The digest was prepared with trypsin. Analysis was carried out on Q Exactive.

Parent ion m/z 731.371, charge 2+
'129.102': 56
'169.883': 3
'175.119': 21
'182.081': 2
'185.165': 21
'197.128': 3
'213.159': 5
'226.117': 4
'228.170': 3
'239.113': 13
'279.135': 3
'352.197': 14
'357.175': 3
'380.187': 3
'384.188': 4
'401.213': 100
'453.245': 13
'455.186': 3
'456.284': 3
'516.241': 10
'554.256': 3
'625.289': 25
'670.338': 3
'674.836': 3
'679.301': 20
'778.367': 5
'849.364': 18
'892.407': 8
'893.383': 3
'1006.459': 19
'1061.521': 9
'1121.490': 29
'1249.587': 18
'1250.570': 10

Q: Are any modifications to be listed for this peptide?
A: No, nothing to report.

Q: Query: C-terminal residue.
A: The residue is arginine (R).

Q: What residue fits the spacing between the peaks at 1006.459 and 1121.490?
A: A gap of 115.031 fits aspartate (D), residue mass 115.027.

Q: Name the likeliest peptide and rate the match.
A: {"IVKDNNVYDPER": "confident"}

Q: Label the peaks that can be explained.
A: 401.213 = y3 | 1121.490 = y9 | 625.289 = y10(2+) | 185.165 = a2 | 175.119 = y1 | 679.301 = y5 | 1006.459 = y8 | 1249.587 = y10 | 516.241 = y4 | 1061.521 = b9 | 892.407 = y7 | 213.159 = b2 | 778.367 = y6 | 384.188 = y3-NH3 | 228.170 = VK internal | 674.836 = y11(2+) | 456.284 = b4